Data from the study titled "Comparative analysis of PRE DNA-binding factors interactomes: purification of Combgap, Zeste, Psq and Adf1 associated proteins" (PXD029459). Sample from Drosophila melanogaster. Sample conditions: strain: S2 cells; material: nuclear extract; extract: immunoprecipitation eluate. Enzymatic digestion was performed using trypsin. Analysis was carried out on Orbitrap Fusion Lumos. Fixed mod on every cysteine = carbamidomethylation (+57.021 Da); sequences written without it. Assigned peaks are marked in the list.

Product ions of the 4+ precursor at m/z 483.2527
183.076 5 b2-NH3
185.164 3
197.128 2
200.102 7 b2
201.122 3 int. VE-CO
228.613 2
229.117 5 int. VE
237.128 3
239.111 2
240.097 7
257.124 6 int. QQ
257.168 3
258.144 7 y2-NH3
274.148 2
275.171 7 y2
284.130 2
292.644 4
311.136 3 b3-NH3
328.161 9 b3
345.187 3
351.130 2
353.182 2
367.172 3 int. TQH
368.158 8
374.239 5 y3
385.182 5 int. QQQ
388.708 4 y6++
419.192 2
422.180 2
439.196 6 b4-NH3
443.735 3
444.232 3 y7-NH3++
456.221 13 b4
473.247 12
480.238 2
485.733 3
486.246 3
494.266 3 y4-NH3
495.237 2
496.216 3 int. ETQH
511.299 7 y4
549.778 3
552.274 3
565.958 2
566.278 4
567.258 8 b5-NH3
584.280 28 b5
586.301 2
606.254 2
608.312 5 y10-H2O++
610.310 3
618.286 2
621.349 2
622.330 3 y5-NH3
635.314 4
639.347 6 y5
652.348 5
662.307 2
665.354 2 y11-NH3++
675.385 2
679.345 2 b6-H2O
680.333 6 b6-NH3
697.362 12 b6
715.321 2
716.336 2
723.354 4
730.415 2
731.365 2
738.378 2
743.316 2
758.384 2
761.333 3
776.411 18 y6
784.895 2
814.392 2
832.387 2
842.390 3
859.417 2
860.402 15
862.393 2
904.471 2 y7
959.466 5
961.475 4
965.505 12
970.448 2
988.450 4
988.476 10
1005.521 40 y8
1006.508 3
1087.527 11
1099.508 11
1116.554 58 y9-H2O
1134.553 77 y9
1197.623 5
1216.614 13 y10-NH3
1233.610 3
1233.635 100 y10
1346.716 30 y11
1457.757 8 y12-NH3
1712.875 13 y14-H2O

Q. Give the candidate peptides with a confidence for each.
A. AQQQQLVETQHQHVQK, 99%

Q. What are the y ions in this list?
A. y2, y3, y4, y5, y6, y7, y8, y9, y10 and y11.

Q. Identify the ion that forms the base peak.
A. For m/z 1233.635, the assignment is y10: the last 10 residues (VETQHQHVQK), charge 1+.

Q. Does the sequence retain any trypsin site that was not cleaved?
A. There are none.